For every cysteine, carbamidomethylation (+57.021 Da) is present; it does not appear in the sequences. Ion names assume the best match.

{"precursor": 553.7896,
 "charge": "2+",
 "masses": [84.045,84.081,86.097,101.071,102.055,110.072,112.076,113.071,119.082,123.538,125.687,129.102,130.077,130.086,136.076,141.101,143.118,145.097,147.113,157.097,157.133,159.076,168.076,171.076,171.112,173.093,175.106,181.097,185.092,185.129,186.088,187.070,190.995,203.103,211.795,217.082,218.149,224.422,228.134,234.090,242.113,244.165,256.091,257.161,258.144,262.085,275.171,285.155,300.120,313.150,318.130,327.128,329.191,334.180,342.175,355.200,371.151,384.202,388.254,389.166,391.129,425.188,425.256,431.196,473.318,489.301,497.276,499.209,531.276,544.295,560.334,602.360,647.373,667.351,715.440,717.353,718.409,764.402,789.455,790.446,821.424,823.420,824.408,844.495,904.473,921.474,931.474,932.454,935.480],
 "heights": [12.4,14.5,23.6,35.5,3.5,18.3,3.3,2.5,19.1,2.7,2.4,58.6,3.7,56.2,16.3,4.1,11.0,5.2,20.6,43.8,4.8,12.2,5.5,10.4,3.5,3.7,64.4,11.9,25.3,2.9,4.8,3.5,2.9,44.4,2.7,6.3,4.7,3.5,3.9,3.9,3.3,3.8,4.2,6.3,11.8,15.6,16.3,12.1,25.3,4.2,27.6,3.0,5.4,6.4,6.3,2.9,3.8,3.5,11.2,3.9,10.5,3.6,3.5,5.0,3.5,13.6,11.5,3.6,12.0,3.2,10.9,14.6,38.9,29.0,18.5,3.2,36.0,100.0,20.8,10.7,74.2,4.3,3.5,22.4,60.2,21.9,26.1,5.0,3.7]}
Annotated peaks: 147.113 [y(1)]; 275.171 [y(2)]; 388.254 [y(3)]; 489.301 [y(4)]; 560.334 [y(5)]; 647.373 [y(6)]; 718.409 [y(7)]; 789.455 [y(8)]; 904.473 [y(9)]; 203.103 [b(2)]; 318.130 [b(3)]; 389.166 [b(4)]; 129.102 [y(1)-H2O]; 130.086 [y(1)-NH3]; 257.161 [y(2)-H2O]; 258.144 [y(2)-NH3]; 185.092 [b(2)-H2O]; 300.120 [b(3)-H2O]; 371.151 [b(4)-H2O]; 175.106 [a(2)]; 84.045 [immonium Q-NH3]; 84.081 [immonium K-NH3]; 86.097 [immonium L/I]; 101.071 [immonium Q]
Rank 1: TTDAASATLQK
Estimated probability: 0.99
Modified residues: none; Error: +2.8 ppm; Backbone bonds with an ion: 9 of 10; Source protein: Pyruvate dehydrogenase E1 component subunit alpha (BJF96_g4570, A0A2J8CZL4); Observed mass: 1105.565 Da

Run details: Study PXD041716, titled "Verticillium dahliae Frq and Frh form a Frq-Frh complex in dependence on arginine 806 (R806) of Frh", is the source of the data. The origin of the sample is Verticillium dahliae JR2. Sample details: strain: JR2; material: mycelium; medium: simulated xylem medium; time: 2 days; extract: GFP pull-down eluate. The digestion used trypsin. MS used: Q Exactive HF. Processing: isotope clusters collapsed and converted to charge 1; other peaks left as measured.